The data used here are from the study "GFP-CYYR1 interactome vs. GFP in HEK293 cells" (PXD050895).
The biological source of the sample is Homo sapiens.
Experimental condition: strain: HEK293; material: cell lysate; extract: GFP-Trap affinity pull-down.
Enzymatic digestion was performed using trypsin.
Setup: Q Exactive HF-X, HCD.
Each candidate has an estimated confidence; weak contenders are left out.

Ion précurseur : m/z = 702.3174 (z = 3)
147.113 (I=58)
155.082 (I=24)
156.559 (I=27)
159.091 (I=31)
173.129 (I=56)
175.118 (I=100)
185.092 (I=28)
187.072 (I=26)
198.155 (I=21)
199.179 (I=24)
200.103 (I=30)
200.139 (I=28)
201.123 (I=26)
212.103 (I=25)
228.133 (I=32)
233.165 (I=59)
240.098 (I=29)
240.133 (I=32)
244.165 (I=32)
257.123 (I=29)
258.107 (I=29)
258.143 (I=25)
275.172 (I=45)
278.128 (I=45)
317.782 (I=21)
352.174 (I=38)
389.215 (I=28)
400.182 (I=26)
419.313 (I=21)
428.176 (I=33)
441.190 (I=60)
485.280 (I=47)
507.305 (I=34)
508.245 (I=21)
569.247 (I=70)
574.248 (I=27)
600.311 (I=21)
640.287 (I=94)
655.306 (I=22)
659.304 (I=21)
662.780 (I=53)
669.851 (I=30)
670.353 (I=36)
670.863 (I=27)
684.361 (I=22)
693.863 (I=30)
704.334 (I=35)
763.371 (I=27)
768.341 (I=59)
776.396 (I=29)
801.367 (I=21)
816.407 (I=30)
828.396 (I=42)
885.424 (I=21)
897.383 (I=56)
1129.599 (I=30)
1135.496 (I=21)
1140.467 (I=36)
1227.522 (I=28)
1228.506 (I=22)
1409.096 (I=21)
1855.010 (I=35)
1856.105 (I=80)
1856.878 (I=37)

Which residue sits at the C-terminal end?
R (arginine).

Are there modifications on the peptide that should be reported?
No.

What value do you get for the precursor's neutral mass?
2103.930 Da, from (m/z − 1.00728) × 3.

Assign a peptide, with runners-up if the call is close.
FIQQTYPSGGEEQAQYCR [99%]

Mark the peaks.
y(1) (175.118), a(2) (233.165), y(2) (278.128), b(3) (389.215), internal PSGGE (428.176), y(3) (441.190), y(4) (569.247), b(5)-18 (600.311), y(5) (640.287), y(12)^2 (662.780), b(6)-18 (763.371), y(6) (768.341), y(7) (897.383), y(10) (1140.467)

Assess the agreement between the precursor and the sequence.
Error -0.8 ppm vs. calculated m/z 702.3179.

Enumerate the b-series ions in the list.
b3.